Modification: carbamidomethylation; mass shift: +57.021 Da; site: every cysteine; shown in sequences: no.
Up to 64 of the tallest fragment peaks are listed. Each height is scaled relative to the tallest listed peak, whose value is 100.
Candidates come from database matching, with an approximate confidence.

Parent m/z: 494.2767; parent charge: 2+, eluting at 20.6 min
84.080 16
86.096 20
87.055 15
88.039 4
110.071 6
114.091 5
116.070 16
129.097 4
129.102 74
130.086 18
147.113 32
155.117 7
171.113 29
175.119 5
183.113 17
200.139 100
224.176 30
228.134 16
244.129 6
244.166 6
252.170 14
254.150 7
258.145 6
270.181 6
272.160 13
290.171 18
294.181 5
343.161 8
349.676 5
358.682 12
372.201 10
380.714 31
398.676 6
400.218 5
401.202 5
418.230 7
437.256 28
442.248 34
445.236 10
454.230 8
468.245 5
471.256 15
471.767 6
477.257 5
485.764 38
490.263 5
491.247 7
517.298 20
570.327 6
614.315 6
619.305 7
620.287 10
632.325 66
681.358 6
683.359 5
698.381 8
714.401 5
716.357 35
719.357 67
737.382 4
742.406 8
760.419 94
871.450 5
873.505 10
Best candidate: NLKDVQE[+14.0157]K [highly likely]
Mods: methylation on E7
Chemical formula: C42H74N12O15
Monoisotopic mass: 986.5397 Da
Bond coverage: 7 of 7
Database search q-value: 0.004
Residues whose order the peaks leave open: none
Explained peaks: a2+ at 200.14, y6+ at 760.42, y1-H2O+ at 129.10, y5+ at 632.33, prec-NH3++ at 485.76, y1+ at 147.11, y6++ at 380.71, y7++ at 437.26, immonium L/I at 86.10, y4+ at 517.30, y2+ at 290.17, y1-NH3+ at 130.09, b2+ at 228.13, immonium K-NH3 at 84.08, b4+ at 471.26, a1+ at 87.06, y2-H2O+ at 272.16, y7+ at 873.51, y6-NH3++ at 372.20, b6+ at 698.38, internal DVQ at 343.16, y6-H2O+ at 742.41, b4-NH3+ at 454.23, y3+ at 418.23, y5-H2O+ at 614.32, b5+ at 570.33, b6-NH3+ at 681.36, internal KD at 244.13, y3-NH3+ at 401.20, y3-H2O+ at 400.22, immonium D at 88.04

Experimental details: The sample comes from Prevotella intermedia ATCC 25611 = DSM 20706. Digest: trypsin. Measurements were performed with Orbitrap Fusion Lumos as the instrument.